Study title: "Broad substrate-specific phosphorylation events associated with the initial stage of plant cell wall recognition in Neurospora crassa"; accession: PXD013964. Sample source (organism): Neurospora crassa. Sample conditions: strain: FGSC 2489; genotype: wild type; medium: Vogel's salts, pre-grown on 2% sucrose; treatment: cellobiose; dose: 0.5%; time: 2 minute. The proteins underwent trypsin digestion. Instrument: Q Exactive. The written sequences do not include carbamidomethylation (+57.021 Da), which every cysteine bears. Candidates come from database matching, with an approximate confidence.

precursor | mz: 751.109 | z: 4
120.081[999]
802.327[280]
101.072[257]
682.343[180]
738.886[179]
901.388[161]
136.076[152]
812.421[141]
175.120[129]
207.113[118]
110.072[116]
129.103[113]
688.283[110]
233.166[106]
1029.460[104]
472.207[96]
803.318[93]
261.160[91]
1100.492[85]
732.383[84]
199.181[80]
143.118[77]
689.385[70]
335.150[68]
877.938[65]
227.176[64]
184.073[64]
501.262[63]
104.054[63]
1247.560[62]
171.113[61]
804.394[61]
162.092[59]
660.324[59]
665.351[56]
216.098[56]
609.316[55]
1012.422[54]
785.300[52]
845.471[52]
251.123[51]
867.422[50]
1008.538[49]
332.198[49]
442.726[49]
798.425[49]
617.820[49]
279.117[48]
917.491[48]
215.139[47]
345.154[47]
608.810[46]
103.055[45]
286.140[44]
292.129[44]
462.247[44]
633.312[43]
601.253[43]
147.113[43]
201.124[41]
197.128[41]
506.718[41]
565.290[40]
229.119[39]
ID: FSQLGRPPHDVELFMFAQVNSEHCR (99%)
Mods: only the fixed ones
Elemental formula: C132H197N39O38S2
Intensity explained: 70%
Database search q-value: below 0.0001
Protein: Phosphoribosylformylglycinamidine synthase (NCU08685, Q7S8V0)
Position in protein: 201-225
Order not fixed by the main ion series: F1-V11
Explained peaks:
imm. Q	101.072
imm. M	104.054
imm. H	110.072
imm. F	120.081
int LG-CO	143.118
int LG	171.113
y1	175.120
int VE-CO	201.124
a2	207.113
int SQ	216.098
int VE	229.119
int LF-CO	233.166
int FM-CO	251.123
int LF	261.160
int FM	279.117
y2	335.150
b3-H2O	345.154
y3	472.207
y8-NH3++	506.718
y4	601.253
b11-H2O++	608.810
b11-H2O++ M+1	609.316
b11++	617.820
b12++	682.343
y5	688.283
b13++	738.886
y6-NH3	785.300
y6	802.327
b14++	812.421
b15++	877.938
y7	901.388
y8-NH3	1012.422
y8	1029.460
y9	1100.492
y10	1247.560